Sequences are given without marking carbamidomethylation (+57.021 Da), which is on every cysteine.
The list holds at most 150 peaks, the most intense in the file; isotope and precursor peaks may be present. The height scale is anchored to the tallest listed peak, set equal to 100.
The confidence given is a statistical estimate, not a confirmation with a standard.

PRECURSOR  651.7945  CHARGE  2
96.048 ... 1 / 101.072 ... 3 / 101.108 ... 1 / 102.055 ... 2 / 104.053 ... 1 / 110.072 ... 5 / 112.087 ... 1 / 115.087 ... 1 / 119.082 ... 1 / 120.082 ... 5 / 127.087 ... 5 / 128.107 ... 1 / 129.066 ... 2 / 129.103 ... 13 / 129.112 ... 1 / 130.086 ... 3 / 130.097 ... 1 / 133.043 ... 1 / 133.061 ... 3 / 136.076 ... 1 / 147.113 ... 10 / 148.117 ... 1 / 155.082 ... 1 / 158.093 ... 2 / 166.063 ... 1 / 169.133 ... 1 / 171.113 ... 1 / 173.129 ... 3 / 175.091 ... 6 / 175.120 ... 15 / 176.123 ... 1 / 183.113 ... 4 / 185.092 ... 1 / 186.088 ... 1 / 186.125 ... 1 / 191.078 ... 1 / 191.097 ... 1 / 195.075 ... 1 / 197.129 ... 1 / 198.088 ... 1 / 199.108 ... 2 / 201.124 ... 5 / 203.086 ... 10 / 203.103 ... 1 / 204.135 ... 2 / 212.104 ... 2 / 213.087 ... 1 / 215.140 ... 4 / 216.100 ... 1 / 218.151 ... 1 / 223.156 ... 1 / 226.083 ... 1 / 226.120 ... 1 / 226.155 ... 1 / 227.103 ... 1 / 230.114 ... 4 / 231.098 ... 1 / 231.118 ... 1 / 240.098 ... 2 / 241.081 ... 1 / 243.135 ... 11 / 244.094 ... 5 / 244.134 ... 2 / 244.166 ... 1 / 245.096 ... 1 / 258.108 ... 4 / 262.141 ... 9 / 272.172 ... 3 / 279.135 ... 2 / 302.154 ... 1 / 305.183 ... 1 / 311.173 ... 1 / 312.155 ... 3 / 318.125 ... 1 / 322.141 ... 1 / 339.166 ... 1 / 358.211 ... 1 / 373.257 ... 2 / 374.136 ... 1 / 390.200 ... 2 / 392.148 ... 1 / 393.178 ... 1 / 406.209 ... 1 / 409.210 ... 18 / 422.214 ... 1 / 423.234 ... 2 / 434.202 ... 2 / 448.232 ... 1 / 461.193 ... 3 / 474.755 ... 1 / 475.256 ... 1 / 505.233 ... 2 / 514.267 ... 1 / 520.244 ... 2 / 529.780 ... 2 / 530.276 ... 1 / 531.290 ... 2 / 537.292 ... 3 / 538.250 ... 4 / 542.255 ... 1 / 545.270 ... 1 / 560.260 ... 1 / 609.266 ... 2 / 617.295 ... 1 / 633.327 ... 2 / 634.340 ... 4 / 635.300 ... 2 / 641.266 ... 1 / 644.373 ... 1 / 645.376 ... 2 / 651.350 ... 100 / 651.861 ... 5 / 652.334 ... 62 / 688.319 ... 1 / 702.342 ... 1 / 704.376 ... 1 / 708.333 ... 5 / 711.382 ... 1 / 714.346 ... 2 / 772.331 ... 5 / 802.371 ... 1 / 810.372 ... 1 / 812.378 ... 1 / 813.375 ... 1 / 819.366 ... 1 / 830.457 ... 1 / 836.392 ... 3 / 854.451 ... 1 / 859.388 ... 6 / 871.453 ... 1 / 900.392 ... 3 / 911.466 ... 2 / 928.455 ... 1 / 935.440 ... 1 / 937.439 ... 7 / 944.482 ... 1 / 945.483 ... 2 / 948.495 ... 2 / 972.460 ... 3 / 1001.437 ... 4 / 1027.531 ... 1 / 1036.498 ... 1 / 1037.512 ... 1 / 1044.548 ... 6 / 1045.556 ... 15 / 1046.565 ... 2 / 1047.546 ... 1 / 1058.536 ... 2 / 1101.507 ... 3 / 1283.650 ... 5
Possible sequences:
1. AMVTQYGM(ox)TER	0.99
Modified residues: oxidation on M8; Formula: C53H87N15O19S2; Monoisotopic mass: 1301.5744 Da; Precursor mass error: +0.0 ppm; Cleavages seen: 6 of 10; Protein's organism: Streptomyces rimosus; Residues the ladder does not order: A1-M2, G7-E10
Peak labels:
175.120	y1+
203.086	b2+
937.439	y8-CH4SO+
175.091	a2+
772.331	y6+
708.333	y6-CH4SO+
1001.437	y8+
101.072	imm. Q
836.392	y7-CH4SO+
900.392	y7+
609.266	y5+
158.093	y1-NH3+
102.055	imm. E
302.154	b3+
545.270	y5-CH4SO+
112.087	imm. R-NH3
136.076	imm. Y
104.053	imm. M
176.123	y1+ 13C
129.112	imm. R

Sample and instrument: Taxonomy: Streptomyces rimosus subsp. rimosus. Conditions of this sample: material: cells. The peptides come from proteins digested with trypsin. Mass spectrometer: Q Exactive HF. Note that fragments of known charge are reported as if singly charged.